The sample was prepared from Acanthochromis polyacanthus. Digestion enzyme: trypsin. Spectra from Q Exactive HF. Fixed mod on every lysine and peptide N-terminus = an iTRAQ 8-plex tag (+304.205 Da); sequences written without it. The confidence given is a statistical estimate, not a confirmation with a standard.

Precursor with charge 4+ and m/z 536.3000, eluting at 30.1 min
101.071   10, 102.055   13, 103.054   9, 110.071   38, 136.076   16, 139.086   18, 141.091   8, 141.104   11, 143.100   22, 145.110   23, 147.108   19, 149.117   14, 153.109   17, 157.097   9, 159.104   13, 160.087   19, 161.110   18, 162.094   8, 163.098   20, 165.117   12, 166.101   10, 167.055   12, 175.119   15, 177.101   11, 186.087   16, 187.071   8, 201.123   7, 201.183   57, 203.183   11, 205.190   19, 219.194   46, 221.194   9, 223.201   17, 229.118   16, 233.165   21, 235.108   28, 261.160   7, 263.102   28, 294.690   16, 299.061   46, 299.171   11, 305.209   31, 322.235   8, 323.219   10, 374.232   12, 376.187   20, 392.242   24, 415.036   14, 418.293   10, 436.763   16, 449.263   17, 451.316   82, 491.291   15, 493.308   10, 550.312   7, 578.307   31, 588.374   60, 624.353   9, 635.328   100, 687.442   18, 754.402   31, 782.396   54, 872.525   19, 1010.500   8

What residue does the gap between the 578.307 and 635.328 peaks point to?
The residue mass of glycine (G) is 57.021, which matches the gap of 57.021.

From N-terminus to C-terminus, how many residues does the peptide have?
The peptide is 14 residues long.

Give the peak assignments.
635.328 is b4 | 451.316 is y1 | 588.374 is y2 | 782.396 is b5 | 110.071 is imm. H | 578.307 is b3 | 754.402 is a5 | 305.209 is whole tag | 392.242 is b1 | 376.187 is int. FID | 872.525 is y5 | 687.442 is y3 | 449.263 is b2 | 294.690 is y2^2 | 436.763 is y5^2 | 102.055 is imm. E | 299.171 is int. IGQ | 101.071 is imm. Q | 493.308 is y6^2 | 624.353 is y8^2 | 1010.500 is b7 | 550.312 is a3

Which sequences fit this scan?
{"SGEGFIDFIGQVHK": 0.99}